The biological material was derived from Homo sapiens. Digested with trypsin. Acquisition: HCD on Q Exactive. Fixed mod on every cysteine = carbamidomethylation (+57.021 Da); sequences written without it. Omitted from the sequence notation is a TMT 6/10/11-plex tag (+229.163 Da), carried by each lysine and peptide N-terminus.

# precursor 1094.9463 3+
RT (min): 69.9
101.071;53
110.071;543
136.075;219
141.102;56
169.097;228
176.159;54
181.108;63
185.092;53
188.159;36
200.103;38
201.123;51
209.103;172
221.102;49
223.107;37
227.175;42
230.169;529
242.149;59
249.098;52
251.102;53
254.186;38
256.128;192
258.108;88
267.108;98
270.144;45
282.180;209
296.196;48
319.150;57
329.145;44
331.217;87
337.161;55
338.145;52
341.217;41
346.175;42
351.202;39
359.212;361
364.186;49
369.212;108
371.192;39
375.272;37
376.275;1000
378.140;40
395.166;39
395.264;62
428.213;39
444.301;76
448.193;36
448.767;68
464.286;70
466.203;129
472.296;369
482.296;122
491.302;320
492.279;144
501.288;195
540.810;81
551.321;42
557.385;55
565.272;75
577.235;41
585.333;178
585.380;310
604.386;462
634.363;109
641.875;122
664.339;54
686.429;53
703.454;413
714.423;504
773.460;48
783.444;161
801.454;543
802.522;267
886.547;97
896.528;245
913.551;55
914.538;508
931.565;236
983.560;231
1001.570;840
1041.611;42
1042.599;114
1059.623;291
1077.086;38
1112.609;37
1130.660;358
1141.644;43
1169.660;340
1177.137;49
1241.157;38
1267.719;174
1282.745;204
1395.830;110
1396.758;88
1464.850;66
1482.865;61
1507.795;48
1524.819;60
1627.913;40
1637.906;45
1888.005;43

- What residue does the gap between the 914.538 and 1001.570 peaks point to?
  They sit 87.032 apart, and that matches serine (S) (residue mass 87.032).

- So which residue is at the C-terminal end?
  K (lysine).

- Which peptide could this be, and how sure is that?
  ELLESISPALLSYLQEHAQEVVLDK
How sure: very high

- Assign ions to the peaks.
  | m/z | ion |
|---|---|
| 376.28 | y1 |
| 491.30 | y2 |
| 604.39 | y3 |
| 703.45 | y4 |
| 802.52 | y5 |
| 931.57 | y6 |
| 1059.62 | y7 |
| 1130.66 | y8 |
| 1267.72 | y9 |
| 634.36 | y9++ |
| 1396.76 | y10 |
| 1524.82 | y11 |
| 1637.91 | y12 |
| 1888.01 | y14 |
| 359.21 | b1 |
| 472.30 | b2 |
| 585.38 | b3 |
| 714.42 | b4 |
| 801.45 | b5 |
| 914.54 | b6 |
| 1001.57 | b7 |
| 1169.66 | b9 |
| 1282.75 | b10 |
| 1395.83 | b11 |
| 1482.87 | b12 |
| 1077.09 | b17++ |
| 1112.61 | b18++ |
| 1241.16 | b20++ |
| 686.43 | y4-NH3 |
| 913.55 | y6-H2O |
| 1041.61 | y7-H2O |
| 1042.60 | y7-NH3 |
| 1507.80 | y11-NH3 |
| 783.44 | b5-H2O |
| 896.53 | b6-H2O |
| 983.56 | b7-H2O |
| 1464.85 | b12-H2O |
| 1627.91 | b13-H2O |
| 331.22 | a1 |
| 444.30 | a2 |
| 557.39 | a3 |
| 773.46 | a5 |
| 886.55 | a6 |
| 141.10 | internal-PA-CO |
| 169.10 | internal-PA |
| 181.11 | internal-HA-CO |
| 185.09 | internal-SP |
| 200.10 | internal-AQ |
| 201.12 | internal-SI |
| 209.10 | internal-HA |
| 223.11 | internal-SY-CO |
| 227.18 | internal-LL |
| 242.15 | internal-LQ |
| 249.10 | internal-EH-H2O |
| 251.10 | internal-SY |
| 256.13 | internal-SPA |
| 258.11 | internal-QE |
| 267.11 | internal-EH |
| 282.18 | internal-PAL |
| 329.15 | internal-AQE |
| 337.16 | internal-HAQ |
| 338.15 | internal-EHA |
| 346.18 | internal-LSY-H2O |
| 364.19 | internal-LSY |
| 369.21 | internal-ISPA |
| 371.19 | internal-LQE |
| 395.17 | internal-QEH |
| 395.26 | internal-PALL |
| 428.21 | internal-AQEV |
| 466.20 | internal-QEHA |
| 482.30 | internal-PALLS |
| 101.07 | imm Q |
| 110.07 | imm H |
| 136.08 | imm Y |
| 230.17 | cleaved tag |

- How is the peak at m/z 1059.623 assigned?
  The peak at m/z 1059.623 is assigned to y7, which represents the last 7 residues (QEVVLDK), charge 1+.

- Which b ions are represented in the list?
  b1, b2, b3, b4, b5, b6, b7, b9, b10, b11, b12, b17, b18 and b20.

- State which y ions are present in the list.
  y1, y2, y3, y4, y5, y6, y7, y8, y9, y10, y11, y12 and y14.